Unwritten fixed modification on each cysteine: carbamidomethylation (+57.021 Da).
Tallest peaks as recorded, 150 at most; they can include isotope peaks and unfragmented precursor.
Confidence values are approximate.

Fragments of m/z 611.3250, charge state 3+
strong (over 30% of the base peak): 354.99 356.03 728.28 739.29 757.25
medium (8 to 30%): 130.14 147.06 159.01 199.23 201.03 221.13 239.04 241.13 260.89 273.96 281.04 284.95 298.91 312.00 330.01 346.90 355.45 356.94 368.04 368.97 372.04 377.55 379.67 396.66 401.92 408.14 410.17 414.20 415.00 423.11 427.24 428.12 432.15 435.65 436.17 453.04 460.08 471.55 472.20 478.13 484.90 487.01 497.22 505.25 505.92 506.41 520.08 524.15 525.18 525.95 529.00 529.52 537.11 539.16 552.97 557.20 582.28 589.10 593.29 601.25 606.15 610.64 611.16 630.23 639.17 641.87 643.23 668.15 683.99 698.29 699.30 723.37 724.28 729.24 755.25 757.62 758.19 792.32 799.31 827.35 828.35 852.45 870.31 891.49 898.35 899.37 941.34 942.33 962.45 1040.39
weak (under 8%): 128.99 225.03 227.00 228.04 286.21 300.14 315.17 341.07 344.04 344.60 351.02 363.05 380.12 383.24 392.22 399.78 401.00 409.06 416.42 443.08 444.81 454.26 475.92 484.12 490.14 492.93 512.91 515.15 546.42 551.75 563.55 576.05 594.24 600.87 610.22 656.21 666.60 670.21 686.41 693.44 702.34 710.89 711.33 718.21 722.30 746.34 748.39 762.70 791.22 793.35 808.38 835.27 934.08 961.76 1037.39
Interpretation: EGKLEEAIAVWQM[Oxidation]AIK
P(correct): 0.99
Alternative assignments: nothing close
Modified residues: oxidation on M13 | Molecular formula: C82H134N20O25S | Share of listed intensity explained: 19% | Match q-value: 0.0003 | From protein: protein O-GlcNAc transferase (Tery_4945, Q10V65) | Residues: 166-181 | Species: Trichodesmium erythraeum | Stretches of unproven order: E1-K3, E6-A7, M13-I15
Identified fragments: [(757.25, "b7"), (739.29, "b7-H2O"), (792.32, "y6"), (159.01, "immonium W"), (941.34, "b9"), (606.15, "y5"), (962.45, "y8"), (478.13, "y4"), (557.20, "b5"), (891.49, "y7"), (539.16, "b5-H2O"), (147.06, "y1"), (428.12, "b4"), (1040.39, "b10"), (410.17, "b4-H2O"), (435.65, "b8++"), (870.31, "b8"), (942.33, "b9 M+1"), (128.99, "y1-H2O"), (793.35, "y6 M+1"), (315.17, "b3")]

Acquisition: The sample was prepared from Trichodesmium erythraeum IMS101. Sample details: strain: IMS101. The enzyme used for digestion was trypsin. Source instrument: Orbitrap Fusion. Fragment masses are of low resolution, good to about 0.5 m/z.